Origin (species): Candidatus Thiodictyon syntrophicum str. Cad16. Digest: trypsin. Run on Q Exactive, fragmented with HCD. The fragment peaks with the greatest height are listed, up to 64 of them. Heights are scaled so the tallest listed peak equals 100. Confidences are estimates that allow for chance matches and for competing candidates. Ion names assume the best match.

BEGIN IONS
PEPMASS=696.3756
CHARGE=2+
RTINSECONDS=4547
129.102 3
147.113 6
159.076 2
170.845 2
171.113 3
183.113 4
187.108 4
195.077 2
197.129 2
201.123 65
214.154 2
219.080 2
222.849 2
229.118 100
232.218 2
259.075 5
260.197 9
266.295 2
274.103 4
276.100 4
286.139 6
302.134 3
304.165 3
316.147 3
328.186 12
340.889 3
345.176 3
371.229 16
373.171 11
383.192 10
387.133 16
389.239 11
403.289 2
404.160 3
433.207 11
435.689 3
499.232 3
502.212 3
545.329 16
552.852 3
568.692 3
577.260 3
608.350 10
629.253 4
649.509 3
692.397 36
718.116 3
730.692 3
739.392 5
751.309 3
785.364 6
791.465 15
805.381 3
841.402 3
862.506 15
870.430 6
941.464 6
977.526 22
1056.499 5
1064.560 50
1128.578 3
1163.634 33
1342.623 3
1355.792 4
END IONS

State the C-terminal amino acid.
Residue: lysine (K).

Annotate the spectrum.
147.11 → y1+
260.20 → y2+
389.24 → y3+
545.33 → y5+
692.40 → y6+
791.47 → y7+
862.51 → y8+
977.53 → y9+
1064.56 → y10+
1163.63 → y11+
229.12 → b2+
328.19 → b3+
129.10 → y1-H2O+
371.23 → y3-H2O+
201.12 → a2+
171.11 → int AV
187.11 → int VS
274.10 → int SDA
286.14 → int DAV
302.13 → int VSD
304.17 → int VFG
316.15 → int EVS
373.17 → int VSDA
433.21 → int DAVF

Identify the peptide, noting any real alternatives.
VEVSDAVFGVELK
Match confidence: very high, 99%
Alternative assignments: none close
Probable co-eluting peptide: QM(+15.99)QIPGLDMDAMMAAYRK, 3+, precursor 695.99. Ions: b2+ 276.10, b3+ 404.16, y5+ 608.35, y6+ 739.39, y7+ 870.43, y8+ 941.46, y9+ 1056.50